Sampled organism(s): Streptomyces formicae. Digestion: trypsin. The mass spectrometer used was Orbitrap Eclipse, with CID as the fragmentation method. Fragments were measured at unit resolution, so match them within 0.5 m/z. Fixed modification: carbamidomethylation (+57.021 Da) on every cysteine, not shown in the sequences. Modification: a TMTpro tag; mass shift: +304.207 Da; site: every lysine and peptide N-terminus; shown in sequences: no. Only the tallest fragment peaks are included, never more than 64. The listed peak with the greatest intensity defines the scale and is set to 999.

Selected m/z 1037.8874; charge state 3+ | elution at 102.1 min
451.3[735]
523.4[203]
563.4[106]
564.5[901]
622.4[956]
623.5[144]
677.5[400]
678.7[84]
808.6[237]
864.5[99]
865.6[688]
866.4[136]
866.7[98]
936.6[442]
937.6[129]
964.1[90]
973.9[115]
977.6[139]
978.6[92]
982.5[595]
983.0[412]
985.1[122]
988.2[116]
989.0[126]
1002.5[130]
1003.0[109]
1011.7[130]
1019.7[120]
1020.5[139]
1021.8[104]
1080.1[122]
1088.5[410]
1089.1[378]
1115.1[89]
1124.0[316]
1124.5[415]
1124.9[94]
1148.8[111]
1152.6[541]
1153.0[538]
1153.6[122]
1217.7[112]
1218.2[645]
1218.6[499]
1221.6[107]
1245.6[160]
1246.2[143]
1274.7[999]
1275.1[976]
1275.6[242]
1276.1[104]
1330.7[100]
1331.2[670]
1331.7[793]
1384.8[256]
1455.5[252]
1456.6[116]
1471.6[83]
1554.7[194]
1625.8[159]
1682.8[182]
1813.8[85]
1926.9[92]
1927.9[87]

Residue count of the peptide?
23 amino acid residues.

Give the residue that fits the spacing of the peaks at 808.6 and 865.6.
Gap 57.0: glycine (G), residue mass 57.0.

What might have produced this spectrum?
AFVPGSDWGYSNTNYIVAGMIIK (0.99)

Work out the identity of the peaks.
451.3 is y1, 523.4 is b2, 564.5 is y2, 622.4 is b3, 623.5 is b3 M+1, 677.5 is y3, 678.7 is y3 M+1, 808.6 is y4, 864.5 is y13++, 865.6 is y5, 936.6 is y6, 937.6 is y6 M+1, 982.5 is b15++, 1088.5 is b17++, 1115.1 is b18-H2O++, 1124.5 is b18++, 1148.8 is y8, 1152.6 is b19++, 1218.2 is b20++, 1221.6 is b9, 1245.6 is y20++, 1274.7 is b21++, 1331.7 is b22++, 1384.8 is b10, 1471.6 is b11

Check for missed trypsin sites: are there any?
None present.